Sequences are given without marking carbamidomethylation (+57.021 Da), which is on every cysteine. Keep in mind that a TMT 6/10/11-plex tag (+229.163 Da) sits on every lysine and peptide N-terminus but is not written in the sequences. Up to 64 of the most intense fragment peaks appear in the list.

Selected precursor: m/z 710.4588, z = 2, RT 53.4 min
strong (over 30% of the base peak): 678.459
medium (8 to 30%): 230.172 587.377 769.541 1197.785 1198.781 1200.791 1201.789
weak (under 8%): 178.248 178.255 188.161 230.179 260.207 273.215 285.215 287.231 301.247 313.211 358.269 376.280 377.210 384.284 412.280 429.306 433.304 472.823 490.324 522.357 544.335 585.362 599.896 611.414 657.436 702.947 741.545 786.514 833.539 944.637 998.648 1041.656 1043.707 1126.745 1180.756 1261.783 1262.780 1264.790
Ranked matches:
1. M[+15.9949]VKPGGK, almost certain
Mods: oxidation on M1; Molecular formula: C55[13C]12H117N12[15N]3O15S; Intensity explained: 61%; Taxon: Desulfitobacterium hafniense
Annotated peaks:
mz,ion
230.172,whole tag
358.269,y1-H2O
376.280,y1
377.210,b1
412.280,b2-CH4SO
433.304,y2
472.823,y5 2+
490.324,y3
522.357,y6 2+
587.377,y4
678.459,precursor-CH4SO 2+
769.541,b3-CH4SO
833.539,b3
944.637,y5
1043.707,y6

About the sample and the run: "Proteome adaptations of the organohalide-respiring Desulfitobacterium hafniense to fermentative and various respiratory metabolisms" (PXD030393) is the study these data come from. Sample from Desulfitobacterium hafniense DCB-2. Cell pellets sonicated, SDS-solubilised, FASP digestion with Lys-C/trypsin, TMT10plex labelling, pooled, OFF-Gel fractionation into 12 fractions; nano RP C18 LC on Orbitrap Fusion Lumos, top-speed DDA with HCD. Experimental condition: strain: DCB-2; material: cells; extract: OFF-Gel peptide fraction; fraction: 12. The peptides result from digestion with trypsin. The fragmentation method was HCD, and the measurements were made on Orbitrap Fusion Lumos.